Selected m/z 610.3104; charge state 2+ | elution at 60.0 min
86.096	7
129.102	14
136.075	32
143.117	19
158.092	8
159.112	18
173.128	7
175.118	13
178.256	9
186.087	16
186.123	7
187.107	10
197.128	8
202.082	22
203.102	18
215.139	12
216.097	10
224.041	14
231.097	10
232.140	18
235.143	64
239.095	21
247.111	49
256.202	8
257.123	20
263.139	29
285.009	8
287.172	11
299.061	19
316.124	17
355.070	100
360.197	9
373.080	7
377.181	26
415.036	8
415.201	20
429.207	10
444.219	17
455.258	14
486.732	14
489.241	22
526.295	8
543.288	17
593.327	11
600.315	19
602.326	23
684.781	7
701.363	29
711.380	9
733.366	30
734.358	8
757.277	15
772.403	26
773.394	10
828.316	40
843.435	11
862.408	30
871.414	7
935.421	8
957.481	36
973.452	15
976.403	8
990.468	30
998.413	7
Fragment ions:
- 247.111: y2
- 415.201: y4
- 600.315: y6
- 701.363: y7
- 772.403: y8
- 843.435: y9
- 957.481: y10
- 263.139: b2
- 377.181: b3
- 235.143: a2
- 257.123: internal-NAA
- 287.172: internal-TGK
- 136.075: Y immonium
Plausible peptides:
- YVNAATGKPAPM: confident, 99%
Modified residues: none
Formula: C54H86N14O16S
Mass error: -0.4 ppm
Intensity explained: 32%
Cleavages seen: 7 of 11
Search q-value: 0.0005

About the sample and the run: Sample details: organism: Saccharomyces cerevisiae. Proteins were subjected to digestion with trypsin. Fragment ions were generated by HCD.